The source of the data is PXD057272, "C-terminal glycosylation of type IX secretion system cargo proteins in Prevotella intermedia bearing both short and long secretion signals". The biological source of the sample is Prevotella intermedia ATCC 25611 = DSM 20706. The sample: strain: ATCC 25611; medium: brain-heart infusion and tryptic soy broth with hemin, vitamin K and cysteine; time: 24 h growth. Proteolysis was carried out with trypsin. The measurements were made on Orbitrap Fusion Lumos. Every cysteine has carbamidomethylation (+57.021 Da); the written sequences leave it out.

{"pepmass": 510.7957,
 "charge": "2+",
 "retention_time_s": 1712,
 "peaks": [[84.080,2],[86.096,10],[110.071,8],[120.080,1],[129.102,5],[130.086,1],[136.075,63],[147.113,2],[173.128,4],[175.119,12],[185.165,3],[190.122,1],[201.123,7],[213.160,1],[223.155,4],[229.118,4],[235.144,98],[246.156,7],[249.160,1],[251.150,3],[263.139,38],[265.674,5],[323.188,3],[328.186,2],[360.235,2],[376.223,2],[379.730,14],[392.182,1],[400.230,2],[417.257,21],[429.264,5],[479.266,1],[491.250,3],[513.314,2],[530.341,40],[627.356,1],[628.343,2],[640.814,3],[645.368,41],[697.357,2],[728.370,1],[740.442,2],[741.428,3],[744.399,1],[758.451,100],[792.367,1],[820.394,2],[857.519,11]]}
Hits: {"YVLDLGGKR": "99%"}
Mods: none | Calculated mass: 1019.5764 Da | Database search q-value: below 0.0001 | Order taken from the database: G7-K8
What each peak is: 84.080: imm. K-17 | 86.096: imm. L/I | 136.075: imm. Y | 175.119: y1 | 185.165: internal VL-28 | 201.123: internal LD-28 | 213.160: internal VL | 229.118: internal LD | 235.144: a2 | 263.139: b2 | 265.674: y5^2 | 323.188: y6^2 | 328.186: internal VLD | 360.235: y3 | 376.223: b3 | 379.730: y7^2 | 400.230: y4-17 | 417.257: y4 | 429.264: y8^2 | 491.250: b4 | 513.314: y5-17 | 530.341: y5 | 627.356: y6-18 | 628.343: y6-17 | 645.368: y6 | 740.442: y7-18 | 741.428: y7-17 | 758.451: y7 | 857.519: y8